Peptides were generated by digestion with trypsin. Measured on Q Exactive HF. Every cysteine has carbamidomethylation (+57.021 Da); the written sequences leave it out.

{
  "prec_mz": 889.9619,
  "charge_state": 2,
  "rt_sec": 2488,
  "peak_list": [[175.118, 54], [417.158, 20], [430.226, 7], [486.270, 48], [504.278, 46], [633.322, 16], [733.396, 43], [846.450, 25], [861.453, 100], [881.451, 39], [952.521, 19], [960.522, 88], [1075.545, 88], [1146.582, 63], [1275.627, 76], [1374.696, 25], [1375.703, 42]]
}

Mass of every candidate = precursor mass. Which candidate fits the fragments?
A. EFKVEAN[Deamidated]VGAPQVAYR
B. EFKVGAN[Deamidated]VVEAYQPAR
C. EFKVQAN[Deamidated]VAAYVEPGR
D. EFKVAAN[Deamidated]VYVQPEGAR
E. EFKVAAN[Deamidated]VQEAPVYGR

Selected: A, EFKVEAN[Deamidated]VGAPQVAYR.

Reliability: high, 99%
What each peak is: 175.118 = y1 | 486.270 = b4-H2O | 504.278 = b4 | 633.322 = b5 | 733.396 = y6 | 861.453 = y8 | 960.522 = y9 | 1075.545 = y10 | 1146.582 = y11 | 1275.627 = y12 | 1374.696 = y13